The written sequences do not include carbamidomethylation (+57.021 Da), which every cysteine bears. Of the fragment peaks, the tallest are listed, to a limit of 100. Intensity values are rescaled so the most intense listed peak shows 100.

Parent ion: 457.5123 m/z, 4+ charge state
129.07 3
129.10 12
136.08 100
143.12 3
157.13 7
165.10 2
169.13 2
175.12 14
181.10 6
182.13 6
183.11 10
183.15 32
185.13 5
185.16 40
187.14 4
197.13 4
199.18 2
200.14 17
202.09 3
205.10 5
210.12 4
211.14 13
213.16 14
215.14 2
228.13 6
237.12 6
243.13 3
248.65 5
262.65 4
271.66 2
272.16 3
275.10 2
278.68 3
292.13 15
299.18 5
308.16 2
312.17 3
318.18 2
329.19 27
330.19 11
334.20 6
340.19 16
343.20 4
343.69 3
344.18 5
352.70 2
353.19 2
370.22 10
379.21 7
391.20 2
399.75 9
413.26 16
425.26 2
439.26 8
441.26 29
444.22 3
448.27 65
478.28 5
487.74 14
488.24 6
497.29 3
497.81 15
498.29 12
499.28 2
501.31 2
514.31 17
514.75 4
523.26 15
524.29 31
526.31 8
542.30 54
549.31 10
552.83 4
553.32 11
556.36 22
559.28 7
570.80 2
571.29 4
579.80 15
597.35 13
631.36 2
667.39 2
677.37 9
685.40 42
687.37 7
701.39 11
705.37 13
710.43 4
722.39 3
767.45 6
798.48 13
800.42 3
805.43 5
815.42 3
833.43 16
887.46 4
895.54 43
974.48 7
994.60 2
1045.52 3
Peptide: RVGGATYQVPIEVKPGR
Confidence in the match: 0.99
Competing matches: none in contention
Error: +2.1 ppm | Intensity explained: 68% | Cleavages seen: 11 of 16 | Source protein: Small ribosomal subunit protein uS7 (rpsG, A0A9R0U656) | Residues: 79-95
Peak identities:
m/z 129.07: int(GA)
m/z 136.08: Y immonium
m/z 165.10: y3++
m/z 169.13: int(VP-CO)
m/z 175.12: y1
m/z 183.15: int(PI-CO)
m/z 197.13: int(VP)
m/z 200.14: int(QV-CO)
m/z 211.14: int(PI)
m/z 215.14: int(IE-CO)
m/z 228.13: int(QV)
m/z 243.13: int(IE)
m/z 262.65: b6-H2O++
m/z 271.66: b6++
m/z 278.68: y5++
m/z 292.13: int(YQ)
m/z 299.18: y8+++
m/z 312.17: y3-NH3
m/z 329.19: y3
m/z 334.20: y6-H2O++
m/z 340.19: int(PIE)
m/z 343.20: y6++
m/z 344.18: b7-H2O++
m/z 353.19: b7++
m/z 370.22: b4
m/z 391.20: int(YQV)
m/z 399.75: y7++
m/z 413.26: a5
m/z 439.26: int(VPIE)
m/z 441.26: b5
m/z 448.27: y8++
m/z 497.81: y9++
m/z 514.31: a6
m/z 524.29: b6-H2O
m/z 542.30: b6
m/z 552.83: y10-H2O++
m/z 553.32: y10-NH3++
m/z 556.36: y5
m/z 667.39: y6-H2O
m/z 677.37: a7
m/z 685.40: y6
m/z 705.37: b7
m/z 798.48: y7
m/z 805.43: a8
m/z 815.42: b8-H2O
m/z 833.43: b8
m/z 895.54: y8
m/z 994.60: y9
Further peaks fit a co-eluting peptide: FGLATLHR/2 at m/z 457.76, with b2 205.10, b3 318.18, y3 425.26, y4 526.31, y5 597.35, y6 710.43, y7 767.45

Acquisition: Sample organism: Amycolatopsis mediterranei S699. Experimental condition: material: cells. The digestion used trypsin. Data were collected on Q Exactive.